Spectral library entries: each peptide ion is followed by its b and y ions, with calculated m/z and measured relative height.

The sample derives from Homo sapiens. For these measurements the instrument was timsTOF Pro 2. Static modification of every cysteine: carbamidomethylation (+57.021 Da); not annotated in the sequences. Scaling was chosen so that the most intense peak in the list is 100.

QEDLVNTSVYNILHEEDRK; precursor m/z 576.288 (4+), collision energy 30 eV
mz = 463.738 I = 100 ann = y7++, mz = 486.219 I = 92 ann = b4, mz = 547.283 I = 58 ann = y4, mz = 577.302 I = 96 ann = y9++, mz = 658.833 I = 89 ann = y10++
mz = 676.326 I = 93 ann = y5, mz = 699.331 I = 55 ann = b6, mz = 708.367 I = 86 ann = y11++, mz = 751.884 I = 68 ann = y12++, mz = 802.407 I = 67 ann = y13++
mz = 813.385 I = 69 ann = y6, mz = 926.469 I = 79 ann = y7, mz = 986.479 I = 36 ann = b9, mz = 1316.659 I = 52 ann = y10

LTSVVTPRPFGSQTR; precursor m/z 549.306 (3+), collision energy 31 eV
mz = 215.139 I = 60 ann = b2, mz = 401.239 I = 57 ann = b4, mz = 500.308 I = 17 ann = b5, mz = 523.281 I = 55 ann = y9++, mz = 573.804 I = 63 ann = y10++
mz = 623.339 I = 59 ann = y11++, mz = 672.873 I = 54 ann = y12++, mz = 716.389 I = 100 ann = y13++, mz = 766.913 I = 85 ann = y14++, mz = 792.400 I = 22 ann = y7

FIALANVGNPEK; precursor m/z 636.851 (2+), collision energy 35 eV
mz = 261.160 I = 39 ann = b2, mz = 332.197 I = 42 ann = b3, mz = 373.208 I = 51 ann = y3, mz = 487.251 I = 26 ann = y4, mz = 516.318 I = 30 ann = b5
mz = 544.273 I = 82 ann = y5, mz = 643.341 I = 52 ann = y6, mz = 729.429 I = 32 ann = b7, mz = 757.384 I = 26 ann = y7, mz = 828.421 I = 100 ann = y8
mz = 900.494 I = 23 ann = b9, mz = 941.505 I = 37 ann = y9, mz = 1012.542 I = 69 ann = y10, mz = 1125.626 I = 26 ann = y11

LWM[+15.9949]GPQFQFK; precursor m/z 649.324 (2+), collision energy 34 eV
mz = 294.181 I = 65 ann = y2, mz = 300.171 I = 46 ann = b2, mz = 422.240 I = 43 ann = y3, mz = 447.206 I = 53 ann = b3, mz = 504.228 I = 43 ann = b4
mz = 569.308 I = 28 ann = y4, mz = 697.367 I = 29 ann = y5, mz = 729.339 I = 31 ann = b6, mz = 794.420 I = 22 ann = y6, mz = 851.441 I = 100 ann = y7
mz = 998.476 I = 21 ann = y8, mz = 1004.466 I = 47 ann = b8, mz = 1151.534 I = 27 ann = b9

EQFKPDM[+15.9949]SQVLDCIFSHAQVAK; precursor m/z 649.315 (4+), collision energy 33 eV
mz = 317.218 I = 55 ann = y3, mz = 405.177 I = 61 ann = b3, mz = 444.240 I = 67 ann = y8++, mz = 516.314 I = 54 ann = y5, mz = 580.798 I = 73 ann = y10++
mz = 638.311 I = 70 ann = y11++, mz = 653.373 I = 34 ann = y6, mz = 694.853 I = 100 ann = y12++, mz = 740.405 I = 58 ann = y7, mz = 744.387 I = 23 ann = y13++
mz = 745.352 I = 57 ann = b6, mz = 887.473 I = 53 ann = y8, mz = 979.419 I = 61 ann = b8, mz = 1107.478 I = 44 ann = b9, mz = 1275.615 I = 50 ann = y11
mz = 1388.699 I = 39 ann = y12

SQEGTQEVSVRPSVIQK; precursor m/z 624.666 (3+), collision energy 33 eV
mz = 216.098 I = 55 ann = b2, mz = 345.140 I = 48 ann = b3, mz = 388.255 I = 31 ann = y3, mz = 402.162 I = 34 ann = b4, mz = 463.793 I = 56 ann = y8++
mz = 503.210 I = 32 ann = b5, mz = 507.309 I = 52 ann = y9++, mz = 556.843 I = 58 ann = y10++, mz = 574.356 I = 37 ann = y5, mz = 621.364 I = 59 ann = y11++
mz = 671.409 I = 34 ann = y6, mz = 685.394 I = 56 ann = y12++, mz = 693.336 I = 86 ann = b13++, mz = 735.917 I = 44 ann = y13++, mz = 764.428 I = 52 ann = y14++
mz = 799.413 I = 36 ann = b15++, mz = 827.510 I = 50 ann = y7, mz = 828.949 I = 100 ann = y15++, mz = 859.379 I = 29 ann = b8, mz = 926.578 I = 32 ann = y8
mz = 1013.610 I = 47 ann = y9, mz = 1112.679 I = 21 ann = y10, mz = 1369.780 I = 22 ann = y12